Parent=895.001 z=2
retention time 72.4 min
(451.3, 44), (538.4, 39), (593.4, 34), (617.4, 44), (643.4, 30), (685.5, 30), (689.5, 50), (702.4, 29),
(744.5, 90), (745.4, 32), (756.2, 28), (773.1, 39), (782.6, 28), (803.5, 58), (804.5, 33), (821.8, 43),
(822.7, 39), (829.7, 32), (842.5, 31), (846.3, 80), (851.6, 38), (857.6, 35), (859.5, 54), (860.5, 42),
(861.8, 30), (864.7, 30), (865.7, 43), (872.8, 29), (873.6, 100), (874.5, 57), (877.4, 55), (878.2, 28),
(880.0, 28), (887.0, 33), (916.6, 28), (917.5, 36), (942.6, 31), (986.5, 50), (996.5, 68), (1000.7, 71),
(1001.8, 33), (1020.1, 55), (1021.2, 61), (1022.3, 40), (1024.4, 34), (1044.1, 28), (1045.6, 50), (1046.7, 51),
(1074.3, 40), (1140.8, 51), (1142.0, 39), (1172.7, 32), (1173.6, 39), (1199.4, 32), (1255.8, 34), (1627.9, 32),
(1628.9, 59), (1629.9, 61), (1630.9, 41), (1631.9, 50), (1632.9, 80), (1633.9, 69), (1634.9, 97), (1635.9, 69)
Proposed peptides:
- [TMTpro]-PTNWIEGTQAVLR	80%
Annotation:
  617.4 b3
  685.5 y12-H2O++
  744.5 y7
  745.4 y7 13C
  803.5 b4
  804.5 b4 13C
  873.6 y8
  874.5 y8 13C
  916.6 b5
  986.5 y9
  1045.6 b6
  1172.7 y10

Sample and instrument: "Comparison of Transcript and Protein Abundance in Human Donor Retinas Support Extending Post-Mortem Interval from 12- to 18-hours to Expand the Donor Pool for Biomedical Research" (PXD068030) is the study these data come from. Sample source (organism): Homo sapiens. Sample conditions: material: retina (macular punch inferior to fovea); mixed in multiplex: post-mortem interval 12 h and 18 h, 7 donors; fraction: high pH fraction 29% acetonitrile. The digesting enzyme was trypsin. Acquired on Orbitrap Eclipse with CID. MS2 resolution: low (0.5 m/z tolerance).